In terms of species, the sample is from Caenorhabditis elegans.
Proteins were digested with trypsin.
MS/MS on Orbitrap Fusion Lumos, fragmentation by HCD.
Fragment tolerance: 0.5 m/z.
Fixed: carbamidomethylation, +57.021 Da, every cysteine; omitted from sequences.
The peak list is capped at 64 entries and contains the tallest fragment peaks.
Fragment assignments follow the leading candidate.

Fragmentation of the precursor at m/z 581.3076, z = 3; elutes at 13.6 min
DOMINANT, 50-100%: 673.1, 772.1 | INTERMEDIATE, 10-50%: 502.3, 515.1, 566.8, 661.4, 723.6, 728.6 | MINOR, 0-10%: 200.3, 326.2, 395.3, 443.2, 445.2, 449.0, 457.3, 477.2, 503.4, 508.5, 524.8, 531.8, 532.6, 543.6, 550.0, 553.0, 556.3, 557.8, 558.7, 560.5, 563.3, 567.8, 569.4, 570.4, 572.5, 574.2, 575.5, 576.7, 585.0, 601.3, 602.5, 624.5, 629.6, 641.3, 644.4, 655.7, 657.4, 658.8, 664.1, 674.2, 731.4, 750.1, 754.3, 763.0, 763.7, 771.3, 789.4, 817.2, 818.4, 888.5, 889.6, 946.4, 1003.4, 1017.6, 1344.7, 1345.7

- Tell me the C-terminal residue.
  Arginine [R].

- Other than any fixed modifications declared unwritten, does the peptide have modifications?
  No, none to report.

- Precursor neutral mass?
  Evaluating 3 × (m/z − 1.00728) gives 1740.901 Da.

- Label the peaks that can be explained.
  * 445.2 = y5+
* 661.4 = y7+ +SE
* 789.4 = y8+ +K
* 888.5 = y9+ +V
* 1017.6 = y10+ +E
* 624.5 = y12++ +TE
* 1344.7 = y13+ +P
* 673.1 = y13++
* 723.6 = y14++ +T
* 772.1 = y15++ +P
* 515.1 = y15+++
* 585.0 = b11++
* 556.3 = y6-H2O+
* 763.0 = y15-H2O++
* 889.6 = y9+ M+1
* 1345.7 = y13+ M+1

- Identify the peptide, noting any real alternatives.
  AKPTPTEEVKSEAAAGR, probability 99%

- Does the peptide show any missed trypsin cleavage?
  n = 1; after K10.

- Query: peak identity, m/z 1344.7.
  Ion y13+ is the peak at m/z 1344.7: the last 13 residues (PTEEVKSEAAAGR), charge 1+.

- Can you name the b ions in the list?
  b11.